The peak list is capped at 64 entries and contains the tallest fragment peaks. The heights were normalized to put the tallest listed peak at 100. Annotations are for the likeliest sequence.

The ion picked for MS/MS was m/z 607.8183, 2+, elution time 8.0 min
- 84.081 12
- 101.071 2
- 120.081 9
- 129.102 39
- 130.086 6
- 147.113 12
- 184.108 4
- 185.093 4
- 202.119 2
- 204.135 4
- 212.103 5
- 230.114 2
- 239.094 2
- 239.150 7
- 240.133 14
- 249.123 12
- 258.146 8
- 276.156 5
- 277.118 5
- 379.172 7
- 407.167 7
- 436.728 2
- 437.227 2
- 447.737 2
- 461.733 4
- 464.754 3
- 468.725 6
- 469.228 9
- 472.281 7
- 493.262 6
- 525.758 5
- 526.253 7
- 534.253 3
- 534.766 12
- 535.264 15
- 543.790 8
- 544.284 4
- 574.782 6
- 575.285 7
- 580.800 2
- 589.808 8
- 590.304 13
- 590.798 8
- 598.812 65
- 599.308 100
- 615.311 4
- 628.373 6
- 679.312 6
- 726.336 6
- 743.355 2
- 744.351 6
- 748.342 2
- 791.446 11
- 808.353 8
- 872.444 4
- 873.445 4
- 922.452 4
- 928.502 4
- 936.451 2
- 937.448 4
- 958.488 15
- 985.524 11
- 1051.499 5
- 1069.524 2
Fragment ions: y1+ +K at 147.113; y2+ +E at 276.156; y4+ +PV at 472.281; y5+ +R at 628.373; y6+ +Y at 791.446; y7+ +H at 928.502; y7++ at 464.754; y8+ +G at 985.524; y8++ at 493.262; y9++ +T at 543.790; b2+ +QT at 230.114; b6+ at 743.355; b9++ +PVE at 534.766; y1-H2O+ at 129.102; y1-NH3+ at 130.086; y2-H2O+ at 258.146; b2-H2O+ at 212.103; b4-NH3+ at 407.167; b6-NH3+ at 726.336; b8-NH3+ at 922.452; b8-NH3++ at 461.733; b9-NH3+ at 1051.499; b9-H2O++ at 525.758; b9-NH3++ at 526.253; a1+ at 101.071; a2+ at 202.119; prec-H2O++ at 598.812; prec-NH3++ at 599.308; Imm-K-NH3 at 84.081; b9++ 13C at 535.264
Call: QTGHYRPVEK
Estimated probability: 0.99
Molecular formula: C53H83N17O16
Theoretical neutral mass: 1213.6204 Da
Share of listed intensity explained: 66%
Backbone bonds with an ion: 8 of 9
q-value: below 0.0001
Precursor neutral mass: 1213.622 Da
Residues whose order the peaks leave open: P7-V8
Likely also present: FEKEAQEM(+15.99)GK, charge 2, m/z 606.78; its peaks: y2+ at 204.135; b2+ at 277.118; b4+ at 534.253; y6+ at 679.312; y7+ at 808.353; y8+ at 936.451

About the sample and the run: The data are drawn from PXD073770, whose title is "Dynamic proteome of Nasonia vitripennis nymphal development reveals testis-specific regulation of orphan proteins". The sample derives from Nasonia vitripennis. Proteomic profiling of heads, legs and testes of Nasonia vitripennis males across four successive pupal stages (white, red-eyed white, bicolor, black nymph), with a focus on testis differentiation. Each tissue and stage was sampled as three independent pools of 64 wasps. The digestion used trypsin. The experiment used Q Exactive HF as its mass spectrometer.